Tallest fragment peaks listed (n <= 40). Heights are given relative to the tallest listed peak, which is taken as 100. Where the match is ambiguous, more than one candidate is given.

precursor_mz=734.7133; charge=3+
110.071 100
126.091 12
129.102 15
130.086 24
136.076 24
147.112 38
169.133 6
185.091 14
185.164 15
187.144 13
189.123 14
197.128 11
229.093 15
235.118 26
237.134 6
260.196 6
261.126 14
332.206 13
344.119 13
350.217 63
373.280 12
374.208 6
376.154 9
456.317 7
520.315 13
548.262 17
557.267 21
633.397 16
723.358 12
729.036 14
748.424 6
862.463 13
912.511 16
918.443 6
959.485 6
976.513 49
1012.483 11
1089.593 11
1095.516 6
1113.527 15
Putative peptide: IVHPSYNSNTLNNDIM(+15.99)LIK
Match probability: 99%
Formula: C96H156N26O31S; Precursor error: +1.4 ppm; Backbone bonds with an ion: 11 of 18; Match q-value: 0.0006; Source protein: Serine protease 1 (PRSS1, P00760); Residues: 94-112; Taxon: Bos taurus; Measured neutral mass: 2201.118 Da; Specificity: one end was not made by the enzyme; Stretches of unproven order: I1-H3, P4-N9
Marked peaks:
* 110.071 = imm H
* 129.102 = y1-H2O
* 130.086 = y1-NH3
* 136.076 = imm Y
* 147.112 = y1
* 185.091 = int PS
* 185.164 = a2
* 187.144 = y3++
* 229.093 = int NN
* 235.118 = int HP
* 237.134 = int VH
* 260.196 = y2
* 261.126 = int IM(+15.99)
* 332.206 = b3-H2O
* 344.119 = int NND
* 350.217 = b3
* 373.280 = y3
* 374.208 = int IM(+15.99)L
* 376.154 = int DIM(+15.99)
* 456.317 = y4-CH4SO
* 520.315 = y4
* 548.262 = b10-H2O++
* 557.267 = b10++
* 633.397 = y5
* 729.036 = p-NH3+++
* 748.424 = y6
* 862.463 = y7
* 912.511 = y8-CH4SO
* 918.443 = y16-NH3++
* 959.485 = y8-NH3
* 976.513 = y8
* 1012.483 = b9
* 1089.593 = y9
* 1095.516 = b10-H2O
* 1113.527 = b10

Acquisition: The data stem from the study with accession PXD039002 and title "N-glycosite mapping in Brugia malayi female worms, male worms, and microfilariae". The sample material stems from Brugia malayi. Experimental condition: material: whole worms; time: adult female; treatment: PNGase F deglycosylation in 18O water; extract: total tryptic peptides (no enrichment). Protease used: trypsin. Fragmentation was carried out by HCD, with Q Exactive as the instrument.